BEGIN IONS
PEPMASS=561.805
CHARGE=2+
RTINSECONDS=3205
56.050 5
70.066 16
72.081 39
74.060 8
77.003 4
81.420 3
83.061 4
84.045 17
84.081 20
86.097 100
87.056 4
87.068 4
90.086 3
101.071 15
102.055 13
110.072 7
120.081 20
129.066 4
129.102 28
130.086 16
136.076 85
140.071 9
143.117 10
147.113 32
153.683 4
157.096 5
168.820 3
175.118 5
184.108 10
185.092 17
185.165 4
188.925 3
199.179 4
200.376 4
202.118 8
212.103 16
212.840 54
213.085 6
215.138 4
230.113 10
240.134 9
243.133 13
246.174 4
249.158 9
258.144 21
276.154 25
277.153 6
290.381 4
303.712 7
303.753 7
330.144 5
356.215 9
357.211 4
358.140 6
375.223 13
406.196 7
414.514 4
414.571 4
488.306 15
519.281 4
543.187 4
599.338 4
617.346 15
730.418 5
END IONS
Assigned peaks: 72.081 imm(V); 74.060 imm(T); 84.045 imm(E-H2O); 84.081 imm(K-NH3); 86.097 imm(L/I); 101.071 a1; 102.055 imm(E); 129.102 y1-H2O; 130.086 y1-NH3; 136.076 imm(Y); 147.113 y1; 202.118 a2; 212.103 b2-H2O; 213.085 b2-NH3; 215.138 int LE-CO; 230.113 b2; 243.133 int LE; 249.158 int YL-CO; 258.144 y2-H2O; 276.154 y2; 277.153 int YL; 356.215 int LEL; 357.211 y3-H2O; 375.223 y3; 406.196 int YLE; 488.306 y4; 519.281 int YLEL; 599.338 y5-H2O; 617.346 y5
Top hit: QTYLELVEK
P(correct): 99%
Other possibilities: nothing close
Calculated monoisotopic mass: 1121.5968 Da
Backbone bonds with an ion: 6 of 8
Protein match: Thymidylate kinase (tmk, A0A3F3HCI9)
Protein positions: 172-180
Protein's organism: Fructobacillus tropaeoli
Residues whose order the peaks leave open: Q1-T2, Y3-L4

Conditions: This one is from Fructobacillus tropaeoli. Sample conditions: strain: CRL 2034; material: cell-free extract; medium: MRSf; time: 24 h growth; extract: size-exclusion chromatography selenium peak fraction, trypsin digest. Cleaved with trypsin. Mass spectrometer: Q Exactive HF. Fragmentation method: HCD.